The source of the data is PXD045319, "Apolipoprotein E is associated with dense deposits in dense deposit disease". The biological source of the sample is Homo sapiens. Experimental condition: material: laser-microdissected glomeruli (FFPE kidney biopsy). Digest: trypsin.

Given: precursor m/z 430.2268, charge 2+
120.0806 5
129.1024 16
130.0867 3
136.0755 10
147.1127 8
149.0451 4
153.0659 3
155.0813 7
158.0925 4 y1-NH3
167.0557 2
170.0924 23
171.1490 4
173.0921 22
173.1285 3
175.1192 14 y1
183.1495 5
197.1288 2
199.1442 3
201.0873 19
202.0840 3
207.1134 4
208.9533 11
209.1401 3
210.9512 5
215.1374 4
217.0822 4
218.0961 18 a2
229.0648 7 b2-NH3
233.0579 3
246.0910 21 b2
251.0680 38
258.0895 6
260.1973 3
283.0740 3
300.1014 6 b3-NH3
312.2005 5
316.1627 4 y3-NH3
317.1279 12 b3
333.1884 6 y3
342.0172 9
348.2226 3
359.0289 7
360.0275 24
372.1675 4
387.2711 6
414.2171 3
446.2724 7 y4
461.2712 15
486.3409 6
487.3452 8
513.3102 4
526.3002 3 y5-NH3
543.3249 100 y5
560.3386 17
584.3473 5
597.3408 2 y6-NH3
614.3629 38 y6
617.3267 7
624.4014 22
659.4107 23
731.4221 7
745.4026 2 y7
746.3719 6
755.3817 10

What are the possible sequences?
  NMAPITGR [0.99]

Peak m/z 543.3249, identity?
The peak at m/z 543.3249 comes from y5, that is, the last 5 residues (PITGR), charge 1+.

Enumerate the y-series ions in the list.
y1, y3, y4, y5, y6 and y7.

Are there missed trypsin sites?
There are none.